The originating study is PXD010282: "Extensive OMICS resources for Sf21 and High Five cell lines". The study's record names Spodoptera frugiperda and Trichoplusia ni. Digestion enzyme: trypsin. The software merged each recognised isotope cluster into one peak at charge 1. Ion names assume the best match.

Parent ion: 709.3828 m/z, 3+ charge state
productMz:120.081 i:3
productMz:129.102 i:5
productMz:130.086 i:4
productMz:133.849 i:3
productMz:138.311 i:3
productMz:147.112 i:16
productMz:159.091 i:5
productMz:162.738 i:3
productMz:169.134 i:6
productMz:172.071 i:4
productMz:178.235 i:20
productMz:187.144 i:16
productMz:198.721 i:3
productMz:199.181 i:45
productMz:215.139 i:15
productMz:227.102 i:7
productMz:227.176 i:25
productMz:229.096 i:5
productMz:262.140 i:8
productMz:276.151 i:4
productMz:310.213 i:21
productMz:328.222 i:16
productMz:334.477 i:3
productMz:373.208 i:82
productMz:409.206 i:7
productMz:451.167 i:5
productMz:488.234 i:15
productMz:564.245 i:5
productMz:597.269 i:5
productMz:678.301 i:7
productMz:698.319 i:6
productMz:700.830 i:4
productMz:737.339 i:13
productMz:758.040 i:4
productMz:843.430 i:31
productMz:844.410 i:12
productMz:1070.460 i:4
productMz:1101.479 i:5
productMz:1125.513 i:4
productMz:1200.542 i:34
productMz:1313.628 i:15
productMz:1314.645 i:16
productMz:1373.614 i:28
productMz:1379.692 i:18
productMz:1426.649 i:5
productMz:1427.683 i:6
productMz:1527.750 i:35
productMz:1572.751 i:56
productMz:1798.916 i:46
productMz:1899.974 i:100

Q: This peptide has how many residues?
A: A total of 20 residues.

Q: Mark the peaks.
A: y1 = 147.112; y2 = 276.151; y3 = 373.208; y4 = 488.234; y8 = 844.410; y14^2 = 737.339; y15 = 1572.751; y16^2 = 843.430; y17 = 1798.916; y18 = 1899.974; b2 = 227.176; b3 = 328.222; y1-H2O = 129.102; y1-NH3 = 130.086; y10-H2O = 1070.460; y13-NH3^2 = 678.301; b3-H2O = 310.213; a2 = 199.181; internal LT-CO = 187.144; internal LT = 215.139; internal PE = 227.102

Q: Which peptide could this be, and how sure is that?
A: LLTLIVTGARDEEAGVDPEK
P(correct): 99%
Also possible: -

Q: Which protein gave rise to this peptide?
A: Annexin (LOC113501989, A0A7E5WEK6, Trichoplusia ni), residues 152 to 171.

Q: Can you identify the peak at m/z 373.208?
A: The annotation at m/z 373.208 is y3, which stands for the last 3 residues (PEK), charge 1+.

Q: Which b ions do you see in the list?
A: b2 and b3.

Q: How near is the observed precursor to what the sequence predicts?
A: The computed m/z is 709.3828; the error is therefore 0.0 ppm.